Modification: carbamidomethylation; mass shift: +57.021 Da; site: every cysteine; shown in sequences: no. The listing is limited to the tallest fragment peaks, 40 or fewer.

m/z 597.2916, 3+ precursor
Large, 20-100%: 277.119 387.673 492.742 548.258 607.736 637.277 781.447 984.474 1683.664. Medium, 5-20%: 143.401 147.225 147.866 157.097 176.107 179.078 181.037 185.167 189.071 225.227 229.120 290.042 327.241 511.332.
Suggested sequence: GMFEVLEPLHAMMER
Confidence: fairly confident
Calculated monoisotopic mass: 1788.8361 Da | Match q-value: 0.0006 | Protein match: Serine/threonine-protein kinase mTOR (Mtor, Q9JLN9) | Position in protein: 2046-2060 | Protein's organism: Mus musculus | Precursor neutral mass: 1788.853 Da | Residues the ladder does not order: G1-M2, F3-E7, P8-L9, A11-R15
Peak identities: {"y5": 637.277, "y6(2+)": 387.673, "y8": 984.474, "y8(2+)": 492.742, "b2": 189.071, "y9-H2O(2+)": 548.258, "internal EV": 229.120, "internal FE": 277.119}

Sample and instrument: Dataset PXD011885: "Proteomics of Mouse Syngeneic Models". Sample organism: Mus musculus. Conditions of this sample: strain: EL4; tumor type: T cell lymphoma; extract: membrane-enriched fraction. The sample was digested using trypsin. Fragmentation: HCD; instrument: Q Exactive.